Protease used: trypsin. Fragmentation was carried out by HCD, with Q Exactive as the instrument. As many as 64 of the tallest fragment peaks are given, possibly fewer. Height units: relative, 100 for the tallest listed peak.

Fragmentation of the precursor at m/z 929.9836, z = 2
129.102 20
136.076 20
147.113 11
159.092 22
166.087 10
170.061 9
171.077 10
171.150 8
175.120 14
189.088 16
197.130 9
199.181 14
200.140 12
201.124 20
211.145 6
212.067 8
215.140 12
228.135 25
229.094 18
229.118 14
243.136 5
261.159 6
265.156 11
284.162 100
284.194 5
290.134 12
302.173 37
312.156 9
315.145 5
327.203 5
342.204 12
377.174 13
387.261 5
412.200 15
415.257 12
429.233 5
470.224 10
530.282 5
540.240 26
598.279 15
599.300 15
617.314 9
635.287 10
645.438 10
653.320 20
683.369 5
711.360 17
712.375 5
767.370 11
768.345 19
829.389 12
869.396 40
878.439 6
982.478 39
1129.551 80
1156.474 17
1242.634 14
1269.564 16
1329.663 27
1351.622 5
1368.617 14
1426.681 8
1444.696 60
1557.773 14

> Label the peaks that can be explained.
175.12: y1 +R | 377.17: y3 +SD | 540.24: y4 +Y | 653.32: y5 +L | 768.35: y6 +D | 869.40: y7 +T | 982.48: y8 +L | 1129.55: y9 +F | 1242.63: y10 +L | 1329.66: y11 +S | 1444.70: y12 +D | 1557.77: y13 +I | 189.09: b2 +ST | 302.17: b3 +L | 415.26: b4 +I | 530.28: b5 +D | 617.31: b6 +S | 1426.68: y12-H2O | 171.08: b2-H2O | 284.16: b3-H2O | 599.30: b6-H2O | 712.38: b7-H2O | 387.26: a4 | 197.13: int TL-H2O | 201.12: int SL | 215.14: int TL | 229.12: int ID | 261.16: int LF | 342.20: int LID | 429.23: int LIDS | 136.08: Y immonium

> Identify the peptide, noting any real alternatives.
STLIDSLFLTDLYSDR, probability 99%

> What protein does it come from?
Septin-type G domain-containing protein (NEMVEDRAFT_v1g130720, A7ST61), residues 38 to 53.

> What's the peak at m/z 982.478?
m/z 982.478 = y8; the last 8 residues (LTDLYSDR), charge 1+.

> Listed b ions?
b2, b3, b4, b5 and b6.

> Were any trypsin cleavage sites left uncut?
Zero.